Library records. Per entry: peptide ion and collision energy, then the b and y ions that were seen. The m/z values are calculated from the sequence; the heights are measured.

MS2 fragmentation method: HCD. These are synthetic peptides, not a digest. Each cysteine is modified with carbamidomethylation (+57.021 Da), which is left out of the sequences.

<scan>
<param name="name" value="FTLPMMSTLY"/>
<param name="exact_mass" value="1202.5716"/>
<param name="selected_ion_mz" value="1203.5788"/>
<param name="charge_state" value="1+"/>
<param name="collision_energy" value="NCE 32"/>
<mz>182.081 249.123 295.165 362.207 459.260 721.341 808.373 842.379 909.421 955.463</mz>
<intensity>7 37 41 29 45 27 12 100 13 13</intensity>
<ann>"y1" "b2" "y2" "b3" "b4" "b6" "b7" "y7" "b8" "y8"</ann>
</scan>

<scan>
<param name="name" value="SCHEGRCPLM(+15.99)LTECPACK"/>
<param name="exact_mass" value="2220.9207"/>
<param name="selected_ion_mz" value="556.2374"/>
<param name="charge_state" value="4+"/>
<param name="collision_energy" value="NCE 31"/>
<mz>147.113 238.120 248.070 307.143 318.136 366.492 378.181 385.129 415.504 444.166 475.233 486.881 492.692 514.171 549.234 622.752 635.264 679.294 729.818 764.307 794.339 865.354 887.325 978.438 1097.462</mz>
<intensity>10 13 6 31 6 5 18 6 10 16 100 10 7 6 54 76 32 25 9 25 10 11 3 3 2</intensity>
<ann>"y1" "y4^2" "b2" "y2" "y5^2" "b9^3" "y3" "b3" "b10^3" "b7^2" "y4" "b12^3" "b8^2" "b4" "b9^2" "b10^2" "y5" "b11^2" "b12^2" "y6" "b13^2" "y7" "b7" "y8" "b9"</ann>
</scan>

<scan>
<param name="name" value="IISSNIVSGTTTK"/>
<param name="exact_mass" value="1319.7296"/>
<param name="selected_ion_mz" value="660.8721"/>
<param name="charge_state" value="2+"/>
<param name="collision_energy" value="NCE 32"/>
<mz>147.113 227.175 248.160 314.207 349.208 450.256 507.277 515.282 594.309 604.330 628.366 693.378 806.462 920.505 1007.537 1094.569 1207.653</mz>
<intensity>4 30 4 8 5 3 12 5 39 1 2 52 20 19 18 100 8</intensity>
<ann>"y1" "b2" "y2" "b3" "y3" "y4" "y5" "b5" "y6" "y12^2" "b6" "y7" "y8" "y9" "y10" "y11" "y12"</ann>
</scan>

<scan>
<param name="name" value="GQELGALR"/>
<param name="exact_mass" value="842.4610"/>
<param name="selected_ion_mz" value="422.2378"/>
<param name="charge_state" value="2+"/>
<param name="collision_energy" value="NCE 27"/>
<mz>175.119 186.087 265.176 288.203 315.130 359.240 416.262 428.214 529.346 658.388</mz>
<intensity>9 59 3 8 22 7 85 1 59 100</intensity>
<ann>"y1" "b2" "y5^2" "y2" "b3" "y3" "y4" "b4" "y5" "y6"</ann>
</scan>